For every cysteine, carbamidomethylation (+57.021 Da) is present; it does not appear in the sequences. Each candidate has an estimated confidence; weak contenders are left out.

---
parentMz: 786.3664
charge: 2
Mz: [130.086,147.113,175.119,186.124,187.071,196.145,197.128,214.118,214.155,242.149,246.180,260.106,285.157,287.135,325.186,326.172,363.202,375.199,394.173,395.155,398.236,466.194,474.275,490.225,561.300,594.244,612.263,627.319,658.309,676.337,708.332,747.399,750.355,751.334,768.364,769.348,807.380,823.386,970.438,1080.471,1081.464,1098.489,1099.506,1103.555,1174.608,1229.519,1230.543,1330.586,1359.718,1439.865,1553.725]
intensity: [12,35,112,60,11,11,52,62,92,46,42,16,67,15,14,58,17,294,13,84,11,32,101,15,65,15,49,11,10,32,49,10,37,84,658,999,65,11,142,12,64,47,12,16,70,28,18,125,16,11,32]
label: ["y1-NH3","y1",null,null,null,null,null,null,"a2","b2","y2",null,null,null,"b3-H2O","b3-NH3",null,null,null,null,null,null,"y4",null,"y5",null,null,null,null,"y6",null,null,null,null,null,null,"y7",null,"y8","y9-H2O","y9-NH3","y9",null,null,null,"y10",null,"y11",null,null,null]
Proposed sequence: QLTMQYMDSPMVK (0.99)
Mods: none | Calculated monoisotopic mass: 1570.7194 Da | Mass error: -0.7 ppm | Intensity explained: 25% | Protein match: Coiled-coil domain-containing protein AGAP005037 isoform X1 (LOC113504335, A0A7E5WNY7) | Location: 786-798 | Species: Trichoplusia ni | Order taken from the database: Q1-L2, P10-M11

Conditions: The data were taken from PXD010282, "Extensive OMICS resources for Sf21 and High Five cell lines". Organisms in this study: Spodoptera frugiperda and Trichoplusia ni. Recorded for this sample: strain: High Five; material: cells; extract: tryptic peptides, high pH reversed-phase prefractionated; method: MaxQuant Andromeda peak list, HCD FTMS. Proteolysis: trypsin. The software merged each recognised isotope cluster into one peak at charge 1.